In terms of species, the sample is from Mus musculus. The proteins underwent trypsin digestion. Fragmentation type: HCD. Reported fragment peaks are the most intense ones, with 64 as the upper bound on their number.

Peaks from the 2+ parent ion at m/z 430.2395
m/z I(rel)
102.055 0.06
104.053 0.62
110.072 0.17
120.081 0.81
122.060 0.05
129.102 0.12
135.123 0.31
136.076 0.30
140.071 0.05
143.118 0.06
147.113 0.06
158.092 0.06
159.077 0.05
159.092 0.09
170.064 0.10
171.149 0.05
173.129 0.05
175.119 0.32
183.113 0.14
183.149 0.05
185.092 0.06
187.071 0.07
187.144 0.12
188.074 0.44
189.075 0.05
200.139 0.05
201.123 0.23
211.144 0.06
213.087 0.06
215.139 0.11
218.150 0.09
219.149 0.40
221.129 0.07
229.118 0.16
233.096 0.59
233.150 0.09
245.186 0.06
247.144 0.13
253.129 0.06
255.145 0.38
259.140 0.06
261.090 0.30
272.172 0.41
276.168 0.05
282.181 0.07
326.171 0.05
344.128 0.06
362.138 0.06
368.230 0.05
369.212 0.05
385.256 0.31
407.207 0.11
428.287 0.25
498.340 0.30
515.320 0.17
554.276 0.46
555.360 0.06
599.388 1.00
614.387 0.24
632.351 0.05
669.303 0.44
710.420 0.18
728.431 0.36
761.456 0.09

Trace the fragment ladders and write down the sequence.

With a charge of 2+, the precursor at m/z 430.2395 amounts to 858.464 Da as a neutral molecule.

The y ladder begins at 19.018 (water plus a proton) and is read from the C-terminus:
y1 175.119: +156.101 = R
y2 272.172: +97.053 = P
y3 385.256: +113.084 = L/I
y4 498.340: +113.084 = L/I
y5 599.388: +101.048 = T
y6 728.431: +129.043 = E
Gap between the last y ion and the whole peptide (MH+): 131.04 = M

For the b series, read from the N-terminus and start from a proton (1.007):
b2 261.090: +260.083 = a gap (could be E + M, in either order)
b3 362.138: +101.048 = T

Matched peptide: METLLPR. Calculated mass: 858.463 Da. These steps cannot tell L from I.

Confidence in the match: confident, 99%
Assignments:
E immonium	102.055
M immonium	104.053
y1-NH3	158.092
y1	175.119
LP-CO internal	183.149
TL-CO internal	187.144
LP internal	211.144
TL internal	215.139
a2	233.096
y2-NH3	255.145
b2	261.090
y2	272.172
b3-H2O	344.128
b3	362.138
y3-NH3	368.230
y3	385.256
y4	498.340
y5	599.388
y6-H2O	710.420
y6	728.431